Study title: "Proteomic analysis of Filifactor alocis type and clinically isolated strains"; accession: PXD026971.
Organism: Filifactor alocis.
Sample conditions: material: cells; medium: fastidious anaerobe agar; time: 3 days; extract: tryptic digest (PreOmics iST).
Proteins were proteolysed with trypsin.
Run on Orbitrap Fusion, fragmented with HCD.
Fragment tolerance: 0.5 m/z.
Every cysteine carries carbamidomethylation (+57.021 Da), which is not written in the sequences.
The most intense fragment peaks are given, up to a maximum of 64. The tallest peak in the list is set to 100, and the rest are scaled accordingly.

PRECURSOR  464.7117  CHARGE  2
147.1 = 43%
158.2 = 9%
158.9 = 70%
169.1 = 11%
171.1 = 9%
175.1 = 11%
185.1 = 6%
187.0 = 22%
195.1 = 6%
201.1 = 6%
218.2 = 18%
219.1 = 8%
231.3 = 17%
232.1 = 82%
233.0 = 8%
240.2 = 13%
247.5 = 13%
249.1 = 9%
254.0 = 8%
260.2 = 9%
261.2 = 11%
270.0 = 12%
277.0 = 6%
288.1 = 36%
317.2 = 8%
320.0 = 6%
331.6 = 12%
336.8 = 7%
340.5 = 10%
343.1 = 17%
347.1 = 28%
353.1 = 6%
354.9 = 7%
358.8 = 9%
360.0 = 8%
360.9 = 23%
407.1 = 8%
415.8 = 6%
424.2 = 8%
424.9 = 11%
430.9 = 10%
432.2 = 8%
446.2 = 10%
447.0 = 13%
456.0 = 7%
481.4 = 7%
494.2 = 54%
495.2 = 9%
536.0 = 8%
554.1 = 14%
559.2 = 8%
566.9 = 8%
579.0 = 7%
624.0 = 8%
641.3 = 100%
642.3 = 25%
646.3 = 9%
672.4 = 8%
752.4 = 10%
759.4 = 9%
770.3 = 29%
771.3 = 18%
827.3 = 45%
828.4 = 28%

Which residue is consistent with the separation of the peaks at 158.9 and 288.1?
With a residue mass of 129.0, glutamate (E) matches the gap of 129.2.

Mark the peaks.
b2 158.9 | y1 175.1 | y2 232.1 | b3-18 270.0 | b3 288.1 | y3 347.1 | a4 407.1 | y4 494.2 | y4 13C 495.2 | y5 641.3 | y5 13C 642.3 | y6 770.3 | y6 13C 771.3 | y7 827.3 | y7 13C 828.4

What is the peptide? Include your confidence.
TGEFFDGR
Confidence: confident, 99%

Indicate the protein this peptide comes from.
DNA-directed RNA polymerase subunit beta (rpoB, E8RK56), residues 1043 to 1050.

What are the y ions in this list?
y1, y2, y3, y4, y5, y6 and y7.